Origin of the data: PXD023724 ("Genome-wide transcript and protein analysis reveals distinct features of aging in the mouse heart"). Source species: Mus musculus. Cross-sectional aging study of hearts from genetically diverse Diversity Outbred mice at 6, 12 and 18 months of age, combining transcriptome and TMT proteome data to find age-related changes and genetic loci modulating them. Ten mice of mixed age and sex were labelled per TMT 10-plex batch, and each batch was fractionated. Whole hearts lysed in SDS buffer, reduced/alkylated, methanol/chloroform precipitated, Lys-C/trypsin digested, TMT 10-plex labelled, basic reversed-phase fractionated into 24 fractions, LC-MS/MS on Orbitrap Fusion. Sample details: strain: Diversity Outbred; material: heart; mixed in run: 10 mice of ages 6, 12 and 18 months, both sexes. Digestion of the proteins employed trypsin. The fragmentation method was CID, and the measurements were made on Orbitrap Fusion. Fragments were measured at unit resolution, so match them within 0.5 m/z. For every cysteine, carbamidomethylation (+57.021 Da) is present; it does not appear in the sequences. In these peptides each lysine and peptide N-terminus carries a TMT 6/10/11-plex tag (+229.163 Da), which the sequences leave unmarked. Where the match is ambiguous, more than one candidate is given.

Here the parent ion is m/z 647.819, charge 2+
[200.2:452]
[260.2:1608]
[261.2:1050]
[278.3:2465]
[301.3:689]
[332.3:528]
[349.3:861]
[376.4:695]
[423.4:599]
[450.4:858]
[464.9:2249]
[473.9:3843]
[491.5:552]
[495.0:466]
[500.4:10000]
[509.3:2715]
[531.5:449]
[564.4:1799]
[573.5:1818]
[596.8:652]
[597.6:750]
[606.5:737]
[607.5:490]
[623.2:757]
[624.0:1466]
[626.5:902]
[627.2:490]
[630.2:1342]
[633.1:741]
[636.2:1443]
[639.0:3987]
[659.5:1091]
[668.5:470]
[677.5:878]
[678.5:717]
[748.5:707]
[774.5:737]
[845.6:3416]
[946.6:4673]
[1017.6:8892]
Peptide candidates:
1. VAMQDATAQM [99%]
Share of listed intensity explained: 44% | Cleavages seen: 6 of 9 | Protein match: Aconitate hydratase, mitochondrial (Aco2, Q99KI0) | Termini: one end was not made by the enzyme | Order not fixed by the main ion series: V1-M3, Q9-M10
Interpreted peaks:
260.2 → y2-18
278.3 → y2
301.3 → a1
332.3 → y3-17
349.3 → y3
450.4 → y4
531.5 → b3
639.0 → p-18^2+
659.5 → b4
774.5 → b5
845.6 → b6
946.6 → b7
1017.6 → b8